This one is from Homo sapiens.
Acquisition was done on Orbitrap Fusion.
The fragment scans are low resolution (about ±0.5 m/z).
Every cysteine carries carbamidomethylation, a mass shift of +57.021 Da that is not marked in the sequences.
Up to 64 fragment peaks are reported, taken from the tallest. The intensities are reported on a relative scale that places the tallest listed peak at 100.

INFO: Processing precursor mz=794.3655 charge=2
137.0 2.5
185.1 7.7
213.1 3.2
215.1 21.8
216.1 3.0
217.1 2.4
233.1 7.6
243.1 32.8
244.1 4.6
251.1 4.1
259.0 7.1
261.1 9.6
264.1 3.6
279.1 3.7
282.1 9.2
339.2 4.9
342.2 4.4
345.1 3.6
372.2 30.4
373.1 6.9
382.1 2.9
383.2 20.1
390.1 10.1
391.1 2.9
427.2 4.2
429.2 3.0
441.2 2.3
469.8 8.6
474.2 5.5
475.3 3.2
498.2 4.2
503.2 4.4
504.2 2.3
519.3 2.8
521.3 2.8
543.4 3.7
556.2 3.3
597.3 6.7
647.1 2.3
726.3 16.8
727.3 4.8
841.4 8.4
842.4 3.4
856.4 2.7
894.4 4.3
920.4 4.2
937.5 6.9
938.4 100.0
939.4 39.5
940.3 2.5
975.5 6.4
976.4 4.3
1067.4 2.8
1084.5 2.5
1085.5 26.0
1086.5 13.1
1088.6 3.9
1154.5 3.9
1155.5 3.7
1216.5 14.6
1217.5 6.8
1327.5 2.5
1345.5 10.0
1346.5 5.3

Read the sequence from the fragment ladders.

The precursor has m/z 794.3655 and charge 2+, which gives a neutral mass of 1586.716 Da.

y series (read from the C-terminus; start 19.018, water plus a proton):
y? 185.1: +166.1 = residues not identified by this step
y? 282.1: +97.0 = P
y? 383.2: +101.1 = T
y? 498.2: +115.0 = D
y? 597.3: +99.1 = V
y? 726.3: +129.0 = E
y? 841.4: +115.1 = D
y? 938.4: +97.0 = P
y? 1085.5: +147.1 = F
y? 1216.5: +131.0 = M
y? 1345.5: +129.0 = E
Subtract the last y ion from the whole peptide (MH+): 242.2 = a gap that fits E + L/I, or K/Q + N (order open)

b ladder from the N-terminus, baseline proton = 1.007:
b2 243.1: +242.1 = a gap that fits E + L/I, or K/Q + N (order open)
b3 372.2: +129.1 = E
b4 503.2: +131.0 = M

That gives <242.1>EMFPDEVDTP<166.1>; these steps do not settle the rest.

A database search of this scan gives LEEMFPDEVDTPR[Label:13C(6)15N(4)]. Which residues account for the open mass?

The gap of 242.1 is LE, calculated 242.127.
The gap of 166.1 is R[Label:13C(6)15N(4)], calculated 166.109.
The peptide's calculated mass is 1586.716 Da.

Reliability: 99%
Fragment annotation: 185.1 y1, 215.1 a2, 243.1 b2, 264.1 y2-H2O, 282.1 y2, 372.2 b3, 373.1 b3 M+1, 383.2 y3, 469.8 y8^2, 498.2 y4, 503.2 b4, 543.4 y9^2, 597.3 y5, 726.3 y6, 727.3 y6 M+1, 841.4 y7, 842.4 y7 M+1, 920.4 y8-H2O, 938.4 y8, 939.4 y8 M+1, 1067.4 y9-H2O, 1085.5 y9, 1086.5 y9 M+1, 1216.5 y10, 1217.5 y10 M+1, 1327.5 y11-H2O, 1345.5 y11, 1346.5 y11 M+1